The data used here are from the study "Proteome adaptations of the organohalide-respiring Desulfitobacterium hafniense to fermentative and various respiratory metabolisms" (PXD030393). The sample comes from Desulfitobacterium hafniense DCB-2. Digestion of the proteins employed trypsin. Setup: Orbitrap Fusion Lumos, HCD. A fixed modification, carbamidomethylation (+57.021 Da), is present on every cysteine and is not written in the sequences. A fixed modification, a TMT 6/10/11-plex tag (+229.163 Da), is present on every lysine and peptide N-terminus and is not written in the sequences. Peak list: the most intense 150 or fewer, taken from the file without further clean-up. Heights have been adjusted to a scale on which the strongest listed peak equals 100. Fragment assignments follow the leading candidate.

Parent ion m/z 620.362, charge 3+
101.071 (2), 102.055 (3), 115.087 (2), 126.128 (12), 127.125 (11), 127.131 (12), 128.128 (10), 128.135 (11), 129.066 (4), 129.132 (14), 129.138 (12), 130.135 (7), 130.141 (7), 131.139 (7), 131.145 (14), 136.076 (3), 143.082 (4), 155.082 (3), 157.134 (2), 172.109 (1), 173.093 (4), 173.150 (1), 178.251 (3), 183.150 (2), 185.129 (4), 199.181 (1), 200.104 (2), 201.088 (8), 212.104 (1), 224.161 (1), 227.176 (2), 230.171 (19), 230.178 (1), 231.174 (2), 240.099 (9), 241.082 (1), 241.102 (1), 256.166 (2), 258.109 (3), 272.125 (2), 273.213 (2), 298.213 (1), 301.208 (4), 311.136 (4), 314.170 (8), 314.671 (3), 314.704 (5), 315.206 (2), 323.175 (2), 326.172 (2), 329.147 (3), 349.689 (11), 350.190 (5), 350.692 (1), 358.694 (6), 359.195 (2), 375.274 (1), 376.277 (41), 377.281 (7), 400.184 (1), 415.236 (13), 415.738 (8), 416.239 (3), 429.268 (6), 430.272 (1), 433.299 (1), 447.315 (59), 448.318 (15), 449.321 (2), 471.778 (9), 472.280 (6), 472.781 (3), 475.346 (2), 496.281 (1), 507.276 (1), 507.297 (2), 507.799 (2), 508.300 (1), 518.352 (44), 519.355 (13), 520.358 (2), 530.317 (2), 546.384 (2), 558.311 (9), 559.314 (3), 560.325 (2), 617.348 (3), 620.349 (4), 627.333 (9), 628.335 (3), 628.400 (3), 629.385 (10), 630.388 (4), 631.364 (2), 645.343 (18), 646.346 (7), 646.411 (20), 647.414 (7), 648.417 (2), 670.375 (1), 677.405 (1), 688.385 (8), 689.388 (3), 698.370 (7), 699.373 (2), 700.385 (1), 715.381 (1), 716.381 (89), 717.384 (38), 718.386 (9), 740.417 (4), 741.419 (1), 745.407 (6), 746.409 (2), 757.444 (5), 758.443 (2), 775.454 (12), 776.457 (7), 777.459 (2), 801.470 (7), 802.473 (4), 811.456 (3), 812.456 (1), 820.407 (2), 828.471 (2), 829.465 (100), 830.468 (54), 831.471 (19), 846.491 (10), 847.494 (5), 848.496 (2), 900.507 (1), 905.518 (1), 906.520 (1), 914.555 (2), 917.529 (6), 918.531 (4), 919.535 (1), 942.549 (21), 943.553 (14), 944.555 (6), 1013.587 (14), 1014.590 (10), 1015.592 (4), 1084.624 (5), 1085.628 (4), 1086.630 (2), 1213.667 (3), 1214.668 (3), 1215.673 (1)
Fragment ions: 101.071: imm Q; 102.055: imm E; 115.087: internal AA-28; 126.128: reporter; 127.125: reporter; 127.131: reporter; 128.128: reporter; 128.135: reporter; 129.132: reporter; 129.138: reporter; 130.135: reporter; 130.141: reporter; 131.139: reporter; 131.145: reporter; 143.082: internal AA; 157.134: internal AL-28; 172.109: internal QA-28; 173.093: internal AE-28; 185.129: internal AL; 199.181: internal LL-28; 200.104: internal QA; 201.088: internal AE; 224.161: y2^2; 227.176: internal LL; 230.171: cleaved tag; 231.174: cleaved tag+i; 240.099: internal QE-18; 241.102: internal QE-18+i; 256.166: internal LAA; 258.109: internal QE; 272.125: internal AAE; 273.213: a1; 298.213: internal ALL; 301.208: b1; 311.136: internal AEQ-18; 329.147: internal AEQ; 376.277: y1; 377.281: y1+i; 400.184: internal AAEQ; 415.236: y6-17^2; 415.738: y6-17^2+i; 416.239: y6-17^2+2i; 429.268: b2; 430.272: b2+i; 447.315: y2; 448.318: y2+i; 449.321: y2+2i; 507.297: y8-17^2; 507.799: y8-17^2+i; 508.300: y8-17^2+2i; 518.352: y3; 519.355: y3+i; 520.358: y3+2i; 530.317: a3; 558.311: b3; 559.314: b3+i; 617.348: a4; 627.333: b4-18; 628.335: b4-18+i; 628.400: y4-18; 629.385: y4-17; 630.388: y4-17+i; 645.343: b4; 646.346: b4+i; 646.411: y4; 647.414: y4+i; 648.417: y4+2i; 688.385: a5; 689.388: a5+i; 698.370: b5-18; 699.373: b5-18+i; 716.381: b5; 717.384: b5+i; 718.386: b5+2i; 757.444: y5-18; 758.443: y5-18+i; 775.454: y5; 776.457: y5+i; 777.459: y5+2i; 801.470: a6; 802.473: a6+i; 811.456: b6-18; 812.456: b6-18+i; 829.465: b6; 830.468: b6+i; 831.471: b6+2i; 846.491: y6; 847.494: y6+i; 848.496: y6+2i; 900.507: y7-17; 914.555: a7; 917.529: y7; 918.531: y7+i; 919.535: y7+2i; 942.549: b7; 943.553: b7+i; 944.555: b7+2i; 1013.587: b8; 1014.590: b8+i; 1015.592: b8+2i; 1084.624: b9; 1085.628: b9+i; 1086.630: b9+2i; 1213.667: b10; 1214.668: b10+i; 1215.673: b10+2i
Potential peptides: {"AQESALLAAEQAAK": "99%"}
Monoisotopic mass: 1858.0566 Da
Protein's organism: Desulfitobacterium hafniense